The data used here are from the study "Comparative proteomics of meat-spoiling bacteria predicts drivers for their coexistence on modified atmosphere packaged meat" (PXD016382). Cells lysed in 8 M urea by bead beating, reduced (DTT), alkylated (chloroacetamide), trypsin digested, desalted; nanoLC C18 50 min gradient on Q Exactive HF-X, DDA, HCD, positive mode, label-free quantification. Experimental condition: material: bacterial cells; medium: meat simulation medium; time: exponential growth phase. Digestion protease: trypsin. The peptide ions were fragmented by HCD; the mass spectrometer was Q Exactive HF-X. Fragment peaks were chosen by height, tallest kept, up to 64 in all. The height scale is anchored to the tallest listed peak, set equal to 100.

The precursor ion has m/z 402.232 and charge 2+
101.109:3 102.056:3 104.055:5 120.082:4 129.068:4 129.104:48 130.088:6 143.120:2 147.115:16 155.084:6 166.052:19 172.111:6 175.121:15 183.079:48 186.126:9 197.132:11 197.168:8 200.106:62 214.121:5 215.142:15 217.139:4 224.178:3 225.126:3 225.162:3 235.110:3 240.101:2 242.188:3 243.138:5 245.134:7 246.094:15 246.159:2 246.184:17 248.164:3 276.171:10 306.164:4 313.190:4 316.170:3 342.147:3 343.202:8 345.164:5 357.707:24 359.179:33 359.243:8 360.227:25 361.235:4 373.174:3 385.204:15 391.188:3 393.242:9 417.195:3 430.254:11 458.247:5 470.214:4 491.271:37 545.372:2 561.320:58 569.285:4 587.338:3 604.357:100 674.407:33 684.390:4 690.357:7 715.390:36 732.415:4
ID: AQLMNVK
Probability correct: 99%
PTMs: none; Formula: C34H62N10O10S; Explained intensity: 60%; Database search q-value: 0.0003; Protein's organism: Carnobacterium maltaromaticum
Peak identities: 604.357 (y5); 200.106 (b2); 129.104 (y1-H2O); 183.079 (b2-NH3); 491.271 (y4); 715.390 (y6-NH3); 359.179 (int LMN); 360.227 (y3); 246.184 (y2); 147.115 (y1); 246.094 (int MN); 186.126 (int NV-CO); 343.202 (y3-NH3); 245.134 (int LM); 130.088 (y1-NH3); 172.111 (a2); 345.164 (int MNV); 458.247 (int LMNV); 104.055 (imm. M); 214.121 (int NV); 313.190 (b3); 217.139 (int LM-CO); 732.415 (y6); 101.109 (imm. K)